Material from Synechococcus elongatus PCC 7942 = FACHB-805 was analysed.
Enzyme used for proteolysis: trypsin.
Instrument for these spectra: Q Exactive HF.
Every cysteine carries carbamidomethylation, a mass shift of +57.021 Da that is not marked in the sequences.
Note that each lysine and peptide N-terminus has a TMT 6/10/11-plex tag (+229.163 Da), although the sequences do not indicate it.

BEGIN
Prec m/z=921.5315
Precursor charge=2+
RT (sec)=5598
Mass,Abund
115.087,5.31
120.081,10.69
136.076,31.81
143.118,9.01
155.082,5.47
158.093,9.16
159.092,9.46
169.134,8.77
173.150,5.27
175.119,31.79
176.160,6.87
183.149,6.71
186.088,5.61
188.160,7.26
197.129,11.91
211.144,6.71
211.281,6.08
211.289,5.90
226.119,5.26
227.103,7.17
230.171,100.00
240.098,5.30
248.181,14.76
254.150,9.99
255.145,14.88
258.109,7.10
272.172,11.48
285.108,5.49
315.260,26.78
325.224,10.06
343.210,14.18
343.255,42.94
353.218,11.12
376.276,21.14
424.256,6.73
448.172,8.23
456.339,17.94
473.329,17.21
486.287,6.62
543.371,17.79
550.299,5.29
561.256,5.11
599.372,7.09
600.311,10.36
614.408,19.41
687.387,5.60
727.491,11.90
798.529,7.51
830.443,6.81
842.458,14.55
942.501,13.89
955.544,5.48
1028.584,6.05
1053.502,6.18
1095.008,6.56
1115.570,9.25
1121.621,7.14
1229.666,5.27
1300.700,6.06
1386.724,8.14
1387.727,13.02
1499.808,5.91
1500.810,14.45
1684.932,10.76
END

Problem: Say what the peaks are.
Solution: {"230.171": "cleaved tag", "343.255": "b1", "175.119": "y1", "315.260": "a1", "614.408": "b4", "456.339": "b2", "543.371": "b3", "255.145": "y2-NH3", "343.210": "y3", "1387.727": "y13+i", "727.491": "b5", "272.172": "y2", "600.311": "y5", "1115.570": "y10", "158.093": "y1-NH3", "1386.724": "y13", "798.529": "b6", "1499.808": "y14"}

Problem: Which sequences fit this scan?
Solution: LLSAIATTLEQEAPR
Probability correct: 99%
Alternative assignments: none in contention

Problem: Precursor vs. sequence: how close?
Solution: Calculated m/z 921.5303 implies an error of +1.3 ppm.

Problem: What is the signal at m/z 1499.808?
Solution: m/z 1499.808: y14, the last 14 residues (LSAIATTLEQEAPR), charge 1+.

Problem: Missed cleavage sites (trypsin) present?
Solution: Zero missed sites.